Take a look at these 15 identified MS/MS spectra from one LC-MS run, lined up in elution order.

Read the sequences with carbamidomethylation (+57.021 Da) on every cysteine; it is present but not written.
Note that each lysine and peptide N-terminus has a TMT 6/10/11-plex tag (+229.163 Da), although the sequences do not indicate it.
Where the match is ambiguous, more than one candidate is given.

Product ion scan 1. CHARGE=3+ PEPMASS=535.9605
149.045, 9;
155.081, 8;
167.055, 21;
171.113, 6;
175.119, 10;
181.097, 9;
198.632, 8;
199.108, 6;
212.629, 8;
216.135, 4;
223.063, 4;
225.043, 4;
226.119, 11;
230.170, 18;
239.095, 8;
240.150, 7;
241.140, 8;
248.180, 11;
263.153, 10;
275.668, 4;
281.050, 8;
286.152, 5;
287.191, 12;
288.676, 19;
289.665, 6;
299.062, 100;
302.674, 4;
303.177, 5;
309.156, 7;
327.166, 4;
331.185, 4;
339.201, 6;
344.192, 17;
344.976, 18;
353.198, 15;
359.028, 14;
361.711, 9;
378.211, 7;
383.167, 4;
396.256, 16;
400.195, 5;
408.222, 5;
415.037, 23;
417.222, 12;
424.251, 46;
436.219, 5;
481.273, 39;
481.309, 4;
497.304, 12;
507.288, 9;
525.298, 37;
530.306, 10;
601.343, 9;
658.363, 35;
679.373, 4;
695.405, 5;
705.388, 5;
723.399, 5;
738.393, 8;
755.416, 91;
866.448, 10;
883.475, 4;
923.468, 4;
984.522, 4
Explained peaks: [(175.119, "y1"), (303.177, "y2"), (417.222, "y3"), (530.306, "y4"), (601.343, "y5"), (658.363, "y6"), (755.416, "y7"), (378.211, "y7²⁺"), (883.475, "y8"), (984.522, "y9"), (287.191, "b1"), (424.251, "b2"), (212.629, "b2²⁺"), (525.298, "b3"), (263.153, "b3²⁺"), (723.399, "b5"), (286.152, "y2-NH3"), (400.195, "y3-NH3"), (738.393, "y7-NH3"), (866.448, "y8-NH3"), (507.288, "b3-H2O"), (302.674, "b4-H2O²⁺"), (705.388, "b5-H2O"), (353.198, "b5-H2O²⁺"), (396.256, "a2"), (497.304, "a3"), (695.405, "a5"), (155.081, "int PG"), (171.113, "int TP-CO"), (181.097, "int TP-H2O"), (199.108, "int TP"), (226.119, "int QP"), (309.156, "int PTQ-H2O"), (327.166, "int PTQ"), (339.201, "int PGAL"), (230.170, "tag ion")]
Peptide: GHTPTQPGALNQR (very strong, 99%)

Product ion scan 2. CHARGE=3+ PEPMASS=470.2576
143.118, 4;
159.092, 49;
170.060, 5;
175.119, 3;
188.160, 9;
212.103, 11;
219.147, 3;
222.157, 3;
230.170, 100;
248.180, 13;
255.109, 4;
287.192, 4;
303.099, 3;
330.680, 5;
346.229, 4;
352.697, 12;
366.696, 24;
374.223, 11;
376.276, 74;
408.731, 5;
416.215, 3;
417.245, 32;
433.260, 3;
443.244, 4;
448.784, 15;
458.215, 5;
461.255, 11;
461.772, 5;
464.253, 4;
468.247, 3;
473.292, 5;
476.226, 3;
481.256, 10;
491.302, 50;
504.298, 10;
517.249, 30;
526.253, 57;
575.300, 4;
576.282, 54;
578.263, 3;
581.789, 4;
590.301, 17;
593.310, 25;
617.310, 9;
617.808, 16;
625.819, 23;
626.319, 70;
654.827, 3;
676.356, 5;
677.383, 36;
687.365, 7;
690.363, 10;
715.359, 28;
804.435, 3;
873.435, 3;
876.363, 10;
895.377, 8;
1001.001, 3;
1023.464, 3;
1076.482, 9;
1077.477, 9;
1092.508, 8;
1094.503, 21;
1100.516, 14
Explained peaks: [(376.276, "y1"), (491.302, "y2"), (677.383, "y3"), (417.245, "y4²⁺"), (287.192, "b1"), (374.223, "b2"), (461.255, "b3"), (576.282, "b4"), (366.696, "b5²⁺"), (517.249, "b7²⁺"), (473.292, "y2-H2O"), (330.680, "y3-NH3²⁺"), (408.731, "y4-NH3²⁺"), (443.244, "b3-H2O"), (715.359, "b5-NH3"), (346.229, "a2"), (433.260, "a3"), (464.253, "precursor-H2O³⁺"), (458.215, "int DRW"), (159.092, "imm. W"), (230.170, "tag ion")]
Peptide: GSSDRWDK (very strong, 99%)

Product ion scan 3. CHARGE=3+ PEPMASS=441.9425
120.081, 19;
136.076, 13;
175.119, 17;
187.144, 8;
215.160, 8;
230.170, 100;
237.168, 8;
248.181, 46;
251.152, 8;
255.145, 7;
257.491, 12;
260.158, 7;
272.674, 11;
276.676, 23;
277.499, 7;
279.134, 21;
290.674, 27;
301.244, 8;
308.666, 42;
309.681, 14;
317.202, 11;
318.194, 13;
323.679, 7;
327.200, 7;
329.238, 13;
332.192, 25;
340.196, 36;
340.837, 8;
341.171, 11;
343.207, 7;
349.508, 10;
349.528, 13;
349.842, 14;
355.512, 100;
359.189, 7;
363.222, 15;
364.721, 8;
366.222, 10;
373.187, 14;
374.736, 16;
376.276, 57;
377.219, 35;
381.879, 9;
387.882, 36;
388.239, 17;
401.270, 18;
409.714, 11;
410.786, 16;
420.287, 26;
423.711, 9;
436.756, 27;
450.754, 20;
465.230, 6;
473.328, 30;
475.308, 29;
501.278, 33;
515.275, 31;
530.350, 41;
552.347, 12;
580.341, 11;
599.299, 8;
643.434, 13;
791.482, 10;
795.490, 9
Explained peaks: [(376.276, "y1"), (473.328, "y2"), (237.168, "y2²⁺"), (530.350, "y3"), (643.434, "y4"), (329.238, "b1"), (580.341, "b3"), (290.674, "b3²⁺"), (332.192, "b4-H2O²⁺"), (301.244, "a1"), (552.347, "a3"), (230.170, "tag ion")]
Peptide: VNHTLGPK (very strong, 98%)

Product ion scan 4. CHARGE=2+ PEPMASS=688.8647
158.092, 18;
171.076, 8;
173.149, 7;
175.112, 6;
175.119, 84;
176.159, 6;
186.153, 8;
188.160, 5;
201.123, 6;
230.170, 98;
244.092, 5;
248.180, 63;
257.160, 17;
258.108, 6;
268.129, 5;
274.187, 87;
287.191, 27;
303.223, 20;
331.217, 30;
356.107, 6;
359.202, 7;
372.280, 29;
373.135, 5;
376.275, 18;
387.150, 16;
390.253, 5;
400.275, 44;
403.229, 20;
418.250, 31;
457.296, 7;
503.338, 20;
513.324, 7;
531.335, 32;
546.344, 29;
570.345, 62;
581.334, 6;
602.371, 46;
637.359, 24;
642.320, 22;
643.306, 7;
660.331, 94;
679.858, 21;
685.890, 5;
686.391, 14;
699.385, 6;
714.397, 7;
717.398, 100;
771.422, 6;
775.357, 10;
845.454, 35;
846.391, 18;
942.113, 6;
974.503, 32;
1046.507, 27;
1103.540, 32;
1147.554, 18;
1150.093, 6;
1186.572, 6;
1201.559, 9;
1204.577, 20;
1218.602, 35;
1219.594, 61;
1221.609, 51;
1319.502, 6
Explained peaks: [(175.119, "y1"), (274.187, "y2"), (403.229, "y3"), (660.331, "y5"), (775.357, "y6"), (846.391, "y7"), (1046.507, "y9"), (331.217, "b1"), (418.250, "b2"), (531.335, "b3"), (602.371, "b4"), (717.398, "b5"), (845.454, "b6"), (974.503, "b7"), (1103.540, "b8"), (158.092, "y1-NH3"), (257.160, "y2-NH3"), (642.320, "y5-H2O"), (643.306, "y5-NH3"), (513.324, "b3-H2O"), (699.385, "b5-H2O"), (303.223, "a1"), (390.253, "a2"), (503.338, "a3"), (679.858, "precursor-H2O²⁺"), (201.123, "int SL"), (244.092, "int DQ"), (258.108, "int QE"), (373.135, "int DQE"), (387.150, "int QEE"), (230.170, "tag ion")]
Peptide: TSLADQEEVR (very strong, 99%)

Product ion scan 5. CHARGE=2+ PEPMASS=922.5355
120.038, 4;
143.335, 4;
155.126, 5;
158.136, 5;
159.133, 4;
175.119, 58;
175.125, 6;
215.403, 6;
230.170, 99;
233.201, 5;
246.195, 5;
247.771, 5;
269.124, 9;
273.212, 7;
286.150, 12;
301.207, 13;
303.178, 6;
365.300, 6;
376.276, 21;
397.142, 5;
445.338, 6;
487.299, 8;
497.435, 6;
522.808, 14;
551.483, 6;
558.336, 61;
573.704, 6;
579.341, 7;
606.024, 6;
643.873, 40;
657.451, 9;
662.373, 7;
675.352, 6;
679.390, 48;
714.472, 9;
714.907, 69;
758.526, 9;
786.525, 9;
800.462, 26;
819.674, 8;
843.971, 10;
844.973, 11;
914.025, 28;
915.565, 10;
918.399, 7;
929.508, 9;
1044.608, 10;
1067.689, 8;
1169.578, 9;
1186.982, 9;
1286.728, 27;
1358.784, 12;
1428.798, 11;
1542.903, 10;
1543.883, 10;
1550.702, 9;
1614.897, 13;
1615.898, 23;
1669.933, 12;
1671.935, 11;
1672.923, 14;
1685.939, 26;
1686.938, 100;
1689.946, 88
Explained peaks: [(175.119, "y1"), (303.178, "y2"), (487.299, "y4"), (558.336, "y5"), (800.462, "y7"), (929.508, "y8"), (301.207, "b1"), (786.525, "b3"), (915.565, "b4"), (1044.608, "b5"), (1286.728, "b7"), (643.873, "b7²⁺"), (679.390, "b8²⁺"), (1428.798, "b9"), (714.907, "b9²⁺"), (1669.933, "b11"), (286.150, "y2-NH3"), (1169.578, "y10-NH3"), (273.212, "a1"), (758.526, "a3"), (914.025, "precursor-NH3²⁺"), (230.170, "tag ion")]
Peptide: AKQEELEAALQR (very strong, 99%)

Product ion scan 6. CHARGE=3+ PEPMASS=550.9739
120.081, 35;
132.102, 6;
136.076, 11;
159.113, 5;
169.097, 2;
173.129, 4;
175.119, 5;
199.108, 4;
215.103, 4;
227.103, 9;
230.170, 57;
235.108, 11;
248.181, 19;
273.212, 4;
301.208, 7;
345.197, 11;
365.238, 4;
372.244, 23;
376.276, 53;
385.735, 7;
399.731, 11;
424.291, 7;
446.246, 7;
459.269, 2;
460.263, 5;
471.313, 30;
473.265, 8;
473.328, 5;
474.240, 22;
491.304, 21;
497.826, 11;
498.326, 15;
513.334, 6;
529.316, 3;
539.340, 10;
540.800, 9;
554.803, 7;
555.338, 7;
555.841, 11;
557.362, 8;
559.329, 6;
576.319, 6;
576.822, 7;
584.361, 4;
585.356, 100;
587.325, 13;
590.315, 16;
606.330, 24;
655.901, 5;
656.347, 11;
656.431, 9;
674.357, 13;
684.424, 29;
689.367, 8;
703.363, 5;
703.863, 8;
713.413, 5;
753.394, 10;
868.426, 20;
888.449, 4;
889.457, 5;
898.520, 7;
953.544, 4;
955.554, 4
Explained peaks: [(376.276, "y1"), (491.304, "y2"), (606.330, "y3"), (753.394, "y4"), (868.426, "y5"), (301.208, "b1"), (372.244, "b2"), (471.313, "b3"), (585.356, "b4"), (684.424, "b5"), (898.520, "b7"), (273.212, "a1"), (557.362, "a4"), (656.431, "a5"), (215.103, "int VD"), (120.081, "imm. F"), (230.170, "tag ion")]
Peptide: AAVNVVDFDDK (very strong, 99%)

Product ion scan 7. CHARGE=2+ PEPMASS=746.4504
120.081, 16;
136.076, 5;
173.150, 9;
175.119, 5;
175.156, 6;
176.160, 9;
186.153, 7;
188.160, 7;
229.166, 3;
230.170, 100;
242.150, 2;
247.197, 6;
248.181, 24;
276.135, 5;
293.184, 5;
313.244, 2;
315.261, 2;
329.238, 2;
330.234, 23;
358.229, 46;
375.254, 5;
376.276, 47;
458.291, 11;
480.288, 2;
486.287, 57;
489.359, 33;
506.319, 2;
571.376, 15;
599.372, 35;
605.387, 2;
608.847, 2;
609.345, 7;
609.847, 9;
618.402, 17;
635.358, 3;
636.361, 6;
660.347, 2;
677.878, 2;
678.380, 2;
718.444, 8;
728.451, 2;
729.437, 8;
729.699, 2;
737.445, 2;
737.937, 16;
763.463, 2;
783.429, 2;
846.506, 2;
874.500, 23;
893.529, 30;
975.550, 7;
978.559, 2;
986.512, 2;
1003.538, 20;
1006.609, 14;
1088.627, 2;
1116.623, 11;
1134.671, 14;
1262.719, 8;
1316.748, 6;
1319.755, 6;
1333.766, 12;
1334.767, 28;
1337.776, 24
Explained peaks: [(376.276, "y1"), (489.359, "y2"), (618.402, "y3"), (893.529, "y5"), (1006.609, "y6"), (1134.671, "y7"), (358.229, "b1"), (486.287, "b2"), (599.372, "b3"), (874.500, "b5"), (1003.538, "b6"), (1116.623, "b7"), (728.451, "y4-H2O"), (729.437, "y4-NH3"), (986.512, "b6-NH3"), (330.234, "a1"), (458.291, "a2"), (571.376, "a3"), (846.506, "a5"), (975.550, "a6"), (1088.627, "a7"), (737.445, "precursor-H2O²⁺"), (737.937, "precursor-NH3²⁺"), (242.150, "int QL"), (276.135, "int FQ"), (120.081, "imm. F"), (230.170, "tag ion")]
Peptide: QQLFQELK (very strong, 99%)

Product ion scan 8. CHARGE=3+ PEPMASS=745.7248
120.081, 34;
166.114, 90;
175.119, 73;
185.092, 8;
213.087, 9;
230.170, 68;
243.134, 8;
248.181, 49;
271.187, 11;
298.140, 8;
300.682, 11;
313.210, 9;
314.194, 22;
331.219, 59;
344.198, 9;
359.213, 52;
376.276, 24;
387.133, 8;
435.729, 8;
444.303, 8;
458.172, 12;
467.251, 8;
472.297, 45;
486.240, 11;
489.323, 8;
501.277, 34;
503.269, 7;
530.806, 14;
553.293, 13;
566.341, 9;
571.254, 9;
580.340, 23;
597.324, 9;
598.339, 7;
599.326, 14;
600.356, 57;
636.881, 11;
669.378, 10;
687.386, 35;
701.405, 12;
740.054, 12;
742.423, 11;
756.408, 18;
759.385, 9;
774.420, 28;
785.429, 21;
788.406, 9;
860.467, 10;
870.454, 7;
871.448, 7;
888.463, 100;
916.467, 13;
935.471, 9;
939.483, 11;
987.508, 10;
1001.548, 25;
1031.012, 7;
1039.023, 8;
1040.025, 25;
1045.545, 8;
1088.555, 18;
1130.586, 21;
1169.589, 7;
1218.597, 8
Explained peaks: [(175.119, "y1"), (331.219, "y2"), (166.114, "y2²⁺"), (503.269, "y4"), (467.251, "y8²⁺"), (553.293, "y10²⁺"), (359.213, "b1"), (472.297, "b2"), (600.356, "b3"), (687.386, "b4"), (774.420, "b5"), (888.463, "b6"), (1001.548, "b7"), (1130.586, "b8"), (313.210, "y2-H2O"), (314.194, "y2-NH3"), (486.240, "y4-NH3"), (243.134, "y4-H2O²⁺"), (598.339, "y5-H2O"), (599.326, "y5-NH3"), (785.429, "y7-NH3"), (916.467, "y8-NH3"), (987.508, "y9-NH3"), (1088.555, "y10-NH3"), (669.378, "b4-H2O"), (756.408, "b5-H2O"), (870.454, "b6-H2O"), (444.303, "a2"), (860.467, "a6"), (740.054, "precursor-NH3³⁺"), (230.170, "tag ion")]
Peptide: EIQSSNLETAMSVIGDRR (very strong, 99%)

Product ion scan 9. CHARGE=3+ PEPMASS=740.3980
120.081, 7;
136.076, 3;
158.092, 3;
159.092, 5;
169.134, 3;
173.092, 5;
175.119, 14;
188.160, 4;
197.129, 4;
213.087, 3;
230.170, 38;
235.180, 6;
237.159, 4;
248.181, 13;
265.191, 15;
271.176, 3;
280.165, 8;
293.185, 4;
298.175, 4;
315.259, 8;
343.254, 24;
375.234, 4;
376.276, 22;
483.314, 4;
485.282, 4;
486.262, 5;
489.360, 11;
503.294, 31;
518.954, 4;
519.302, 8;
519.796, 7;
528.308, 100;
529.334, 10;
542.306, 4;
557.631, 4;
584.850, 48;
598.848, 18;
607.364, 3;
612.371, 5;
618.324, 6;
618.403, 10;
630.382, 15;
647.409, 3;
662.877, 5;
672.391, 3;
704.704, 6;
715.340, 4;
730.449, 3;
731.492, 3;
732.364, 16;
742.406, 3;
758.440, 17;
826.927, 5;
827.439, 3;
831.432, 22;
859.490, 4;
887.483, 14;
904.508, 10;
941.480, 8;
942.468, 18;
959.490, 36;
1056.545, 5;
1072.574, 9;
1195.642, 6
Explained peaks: [(175.119, "y1"), (375.234, "y3"), (503.294, "y4"), (618.324, "y5"), (732.364, "y6"), (831.432, "y7"), (959.490, "y8"), (1072.574, "y9"), (343.254, "b1"), (529.334, "b2"), (630.382, "b3"), (758.440, "b4"), (887.483, "b5"), (158.092, "y1-NH3"), (271.176, "y2-NH3"), (485.282, "y4-H2O"), (486.262, "y4-NH3"), (715.340, "y6-NH3"), (941.480, "y8-H2O"), (942.468, "y8-NH3"), (612.371, "b3-H2O"), (315.259, "a1"), (730.449, "a4"), (859.490, "a5"), (159.092, "imm. W"), (230.170, "tag ion")]
Peptide: IWTQEM(+15.99)LLQVNDQSLR (very strong, 99%)

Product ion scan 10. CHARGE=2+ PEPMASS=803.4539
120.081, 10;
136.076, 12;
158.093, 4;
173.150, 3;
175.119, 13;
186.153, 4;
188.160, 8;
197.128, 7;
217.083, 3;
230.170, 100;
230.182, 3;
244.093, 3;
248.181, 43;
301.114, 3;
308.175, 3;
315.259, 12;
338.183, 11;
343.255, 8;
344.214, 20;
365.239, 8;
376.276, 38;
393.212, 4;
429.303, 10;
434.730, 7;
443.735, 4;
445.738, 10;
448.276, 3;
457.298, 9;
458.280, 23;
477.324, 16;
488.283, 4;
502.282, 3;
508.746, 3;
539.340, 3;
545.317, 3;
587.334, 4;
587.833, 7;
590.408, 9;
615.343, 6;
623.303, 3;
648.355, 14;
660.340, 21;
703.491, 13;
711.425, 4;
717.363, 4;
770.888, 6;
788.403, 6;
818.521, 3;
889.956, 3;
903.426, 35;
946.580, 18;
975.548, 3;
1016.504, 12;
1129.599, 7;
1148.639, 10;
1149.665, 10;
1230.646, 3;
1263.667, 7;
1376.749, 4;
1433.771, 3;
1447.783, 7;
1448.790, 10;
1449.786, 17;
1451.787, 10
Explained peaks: [(376.276, "y1"), (477.324, "y2"), (590.408, "y3"), (703.491, "y4"), (818.521, "y5"), (946.580, "y7"), (1148.639, "y9"), (1263.667, "y10"), (343.255, "b1"), (458.280, "b2"), (545.317, "b3"), (660.340, "b4"), (717.363, "b5"), (788.403, "b6"), (903.426, "b7"), (1016.504, "b8"), (1129.599, "b9"), (1230.646, "b10"), (315.259, "a1"), (244.093, "int DGA"), (230.170, "tag ion")]
Peptide: LDSDGADLLTK (strong, 90%)

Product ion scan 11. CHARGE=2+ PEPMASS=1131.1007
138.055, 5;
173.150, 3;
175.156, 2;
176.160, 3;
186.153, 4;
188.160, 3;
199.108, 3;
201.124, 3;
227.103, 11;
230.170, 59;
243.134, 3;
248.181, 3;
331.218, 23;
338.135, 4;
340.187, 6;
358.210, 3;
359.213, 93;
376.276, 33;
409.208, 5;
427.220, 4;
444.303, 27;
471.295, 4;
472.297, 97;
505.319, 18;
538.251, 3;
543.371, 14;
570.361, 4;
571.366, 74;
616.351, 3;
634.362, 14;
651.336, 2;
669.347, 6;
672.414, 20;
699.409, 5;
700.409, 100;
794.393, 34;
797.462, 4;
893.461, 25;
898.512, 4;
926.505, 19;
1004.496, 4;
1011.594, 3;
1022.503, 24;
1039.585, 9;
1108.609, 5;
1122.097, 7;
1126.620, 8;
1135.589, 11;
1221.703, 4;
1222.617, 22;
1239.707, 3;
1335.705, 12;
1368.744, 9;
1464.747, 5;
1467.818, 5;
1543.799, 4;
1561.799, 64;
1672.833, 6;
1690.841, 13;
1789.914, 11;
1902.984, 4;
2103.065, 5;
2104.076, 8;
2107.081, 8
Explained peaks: [(376.276, "y1"), (505.319, "y2"), (634.362, "y3"), (794.393, "y4"), (893.461, "y5"), (1022.503, "y6"), (1135.589, "y7"), (1222.617, "y8"), (1335.705, "y9"), (1464.747, "y10"), (1561.799, "y11"), (1690.841, "y12"), (1789.914, "y13"), (1902.984, "y14"), (359.213, "b1"), (472.297, "b2"), (571.366, "b3"), (700.409, "b4"), (797.462, "b5"), (926.505, "b6"), (1039.585, "b7"), (1126.620, "b8"), (1239.707, "b9"), (1368.744, "b10"), (1467.818, "b11"), (616.351, "y3-H2O"), (1004.496, "y6-H2O"), (1543.799, "y11-H2O"), (1672.833, "y12-H2O"), (1108.609, "b8-H2O"), (1221.703, "b9-H2O"), (331.218, "a1"), (444.303, "a2"), (543.371, "a3"), (672.414, "a4"), (898.512, "a6"), (1011.594, "a7"), (1122.097, "precursor-H2O²⁺"), (199.108, "int EP-CO"), (201.124, "int LS"), (227.103, "int EP"), (243.134, "int EL"), (340.187, "int PEL"), (427.220, "int PELS"), (669.347, "int PELSIE"), (230.170, "tag ion")]
Peptide: EIVEPELSIEVCEEK (very strong, 99%)

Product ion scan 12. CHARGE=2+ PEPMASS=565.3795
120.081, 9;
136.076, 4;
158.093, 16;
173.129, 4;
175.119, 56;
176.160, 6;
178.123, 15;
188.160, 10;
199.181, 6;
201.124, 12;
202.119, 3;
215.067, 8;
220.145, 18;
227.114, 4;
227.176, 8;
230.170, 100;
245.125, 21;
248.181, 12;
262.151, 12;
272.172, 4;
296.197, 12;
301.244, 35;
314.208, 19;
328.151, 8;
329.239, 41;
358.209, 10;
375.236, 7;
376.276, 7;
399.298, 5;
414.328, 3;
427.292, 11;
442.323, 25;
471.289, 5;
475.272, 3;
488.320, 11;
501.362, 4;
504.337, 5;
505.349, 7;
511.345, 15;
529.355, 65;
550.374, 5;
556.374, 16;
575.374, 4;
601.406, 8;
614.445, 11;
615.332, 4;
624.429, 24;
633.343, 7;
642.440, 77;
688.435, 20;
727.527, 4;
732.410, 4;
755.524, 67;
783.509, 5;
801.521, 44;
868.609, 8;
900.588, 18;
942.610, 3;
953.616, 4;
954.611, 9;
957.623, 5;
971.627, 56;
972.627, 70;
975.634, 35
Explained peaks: [(175.119, "y1"), (262.151, "y2"), (375.236, "y3"), (488.320, "y4"), (601.406, "y5"), (688.435, "y6"), (801.521, "y7"), (329.239, "b1"), (442.323, "b2"), (529.355, "b3"), (642.440, "b4"), (755.524, "b5"), (868.609, "b6"), (158.093, "y1-NH3"), (245.125, "y2-NH3"), (358.209, "y3-NH3"), (471.289, "y4-NH3"), (783.509, "y7-H2O"), (511.345, "b3-H2O"), (624.429, "b4-H2O"), (301.244, "a1"), (414.328, "a2"), (501.362, "a3"), (614.445, "a4"), (727.527, "a5"), (556.374, "precursor-H2O²⁺"), (173.129, "int LS-CO"), (199.181, "int IL-CO"), (201.124, "int LS"), (227.176, "int IL"), (296.197, "int LSI-H2O"), (314.208, "int LSI"), (427.292, "int LSIL"), (230.170, "tag ion")]
Peptide: VLSILISR (very strong, 99%)

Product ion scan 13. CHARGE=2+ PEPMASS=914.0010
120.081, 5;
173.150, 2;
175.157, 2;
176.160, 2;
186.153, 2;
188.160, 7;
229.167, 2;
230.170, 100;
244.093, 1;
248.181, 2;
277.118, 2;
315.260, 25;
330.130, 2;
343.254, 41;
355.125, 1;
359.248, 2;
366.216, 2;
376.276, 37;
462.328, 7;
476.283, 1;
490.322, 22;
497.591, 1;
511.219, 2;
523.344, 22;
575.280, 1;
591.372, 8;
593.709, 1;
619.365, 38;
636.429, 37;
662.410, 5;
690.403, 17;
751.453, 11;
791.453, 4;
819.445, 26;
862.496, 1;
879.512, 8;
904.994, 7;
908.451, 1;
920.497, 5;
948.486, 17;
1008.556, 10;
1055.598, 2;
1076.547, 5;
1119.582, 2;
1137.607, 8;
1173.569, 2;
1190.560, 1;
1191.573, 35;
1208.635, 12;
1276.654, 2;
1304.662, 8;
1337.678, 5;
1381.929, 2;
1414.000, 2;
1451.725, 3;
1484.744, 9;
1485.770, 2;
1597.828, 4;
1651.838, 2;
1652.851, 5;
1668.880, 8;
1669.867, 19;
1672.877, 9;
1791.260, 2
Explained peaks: [(376.276, "y1"), (523.344, "y2"), (636.429, "y3"), (751.453, "y4"), (879.512, "y5"), (1008.556, "y6"), (1137.607, "y7"), (1208.635, "y8"), (1337.678, "y9"), (1484.744, "y10"), (343.254, "b1"), (490.322, "b2"), (619.365, "b3"), (690.403, "b4"), (819.445, "b5"), (948.486, "b6"), (1076.547, "b7"), (1191.573, "b8"), (1304.662, "b9"), (1451.725, "b10"), (359.248, "y1-NH3"), (1119.582, "y7-H2O"), (1173.569, "b8-H2O"), (315.260, "a1"), (462.328, "a2"), (591.372, "a3"), (662.410, "a4"), (791.453, "a5"), (920.497, "a6"), (1276.654, "a9"), (904.994, "precursor-H2O²⁺"), (244.093, "int QD"), (277.118, "int FE"), (330.130, "int EAE"), (120.081, "imm. F"), (230.170, "tag ion")]
Peptide: LFEAEEQDLFK (very strong, 99%)

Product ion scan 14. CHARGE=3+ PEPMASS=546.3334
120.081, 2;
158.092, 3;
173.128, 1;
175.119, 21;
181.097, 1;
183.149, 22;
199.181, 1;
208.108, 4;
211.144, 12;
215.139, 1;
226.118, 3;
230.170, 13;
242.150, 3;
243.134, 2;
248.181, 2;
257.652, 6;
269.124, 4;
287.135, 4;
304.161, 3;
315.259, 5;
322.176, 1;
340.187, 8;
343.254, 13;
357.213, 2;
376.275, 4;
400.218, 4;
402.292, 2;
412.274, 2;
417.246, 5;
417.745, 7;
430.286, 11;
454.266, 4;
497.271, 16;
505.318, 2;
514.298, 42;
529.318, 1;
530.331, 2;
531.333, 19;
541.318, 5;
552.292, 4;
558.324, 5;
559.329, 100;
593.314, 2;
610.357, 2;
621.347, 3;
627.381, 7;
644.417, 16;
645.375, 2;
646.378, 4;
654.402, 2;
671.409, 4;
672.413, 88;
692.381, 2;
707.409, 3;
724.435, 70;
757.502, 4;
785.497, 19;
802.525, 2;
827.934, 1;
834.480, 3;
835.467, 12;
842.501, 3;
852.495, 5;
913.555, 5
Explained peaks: [(175.119, "y1"), (304.161, "y2"), (417.246, "y3"), (514.298, "y4"), (257.652, "y4²⁺"), (627.381, "y5"), (724.435, "y6"), (852.495, "y7"), (343.254, "b1"), (430.286, "b2"), (559.329, "b3"), (672.413, "b4"), (785.497, "b5"), (913.555, "b6"), (158.092, "y1-NH3"), (287.135, "y2-NH3"), (400.218, "y3-NH3"), (497.271, "y4-NH3"), (610.357, "y5-NH3"), (707.409, "y6-NH3"), (834.480, "y7-H2O"), (835.467, "y7-NH3"), (417.745, "y7-H2O²⁺"), (412.274, "b2-H2O"), (541.318, "b3-H2O"), (654.402, "b4-H2O"), (315.259, "a1"), (402.292, "a2"), (531.333, "a3"), (644.417, "a4"), (757.502, "a5"), (183.149, "int PL-CO"), (211.144, "int PL"), (215.139, "int EL-CO"), (226.118, "int QP"), (242.150, "int IQ"), (243.134, "int EL"), (322.176, "int PLE-H2O"), (340.187, "int PLE"), (230.170, "tag ion")]
Peptide: LSELIQPLPLER (very strong, 99%)

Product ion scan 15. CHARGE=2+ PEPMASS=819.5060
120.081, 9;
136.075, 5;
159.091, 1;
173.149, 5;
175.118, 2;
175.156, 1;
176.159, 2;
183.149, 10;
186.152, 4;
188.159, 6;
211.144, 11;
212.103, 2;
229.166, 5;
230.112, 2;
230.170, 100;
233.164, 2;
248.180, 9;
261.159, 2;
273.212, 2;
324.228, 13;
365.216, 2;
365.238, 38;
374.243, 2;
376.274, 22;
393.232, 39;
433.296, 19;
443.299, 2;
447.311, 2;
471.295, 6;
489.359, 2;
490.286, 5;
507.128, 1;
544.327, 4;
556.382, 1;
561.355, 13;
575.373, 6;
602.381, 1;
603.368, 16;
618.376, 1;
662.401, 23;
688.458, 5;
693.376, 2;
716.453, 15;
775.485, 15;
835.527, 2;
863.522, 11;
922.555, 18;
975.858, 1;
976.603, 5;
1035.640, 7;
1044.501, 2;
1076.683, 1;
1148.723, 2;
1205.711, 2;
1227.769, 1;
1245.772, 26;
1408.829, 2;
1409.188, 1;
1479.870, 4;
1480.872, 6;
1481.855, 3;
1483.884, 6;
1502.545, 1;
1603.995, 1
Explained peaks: [(376.274, "y1"), (433.296, "y2"), (561.355, "y3"), (662.401, "y4"), (775.485, "y5"), (922.555, "y6"), (1035.640, "y7"), (1148.723, "y8"), (1245.772, "y9"), (393.232, "b1"), (490.286, "b2"), (603.368, "b3"), (716.453, "b4"), (863.522, "b5"), (976.603, "b6"), (1205.711, "b8"), (544.327, "y3-NH3"), (1227.769, "y9-H2O"), (365.238, "a1"), (575.373, "a3"), (688.458, "a4"), (835.527, "a5"), (183.149, "int PI-CO"), (211.144, "int PI"), (212.103, "int TQ-H2O"), (230.112, "int TQ"), (233.164, "int LF-CO"), (261.159, "int LF"), (324.228, "int PIL"), (374.243, "int ILF"), (471.295, "int PILF"), (120.081, "imm. F"), (136.075, "imm. Y"), (230.170, "tag ion")]
Peptide: YPILFLTQGK (very strong, 99%)

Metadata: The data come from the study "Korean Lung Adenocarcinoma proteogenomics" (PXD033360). Sample from Homo sapiens. Sample conditions: material: lung tissue; clinical group: never-smoker lung adenocarcinoma without EGFR or ALK alteration; extract: tryptic peptides, high-pH reversed-phase fraction, global proteome; fraction: 12. The enzyme used for digestion was trypsin. The instrument was Q Exactive, and the fragmentation method was HCD.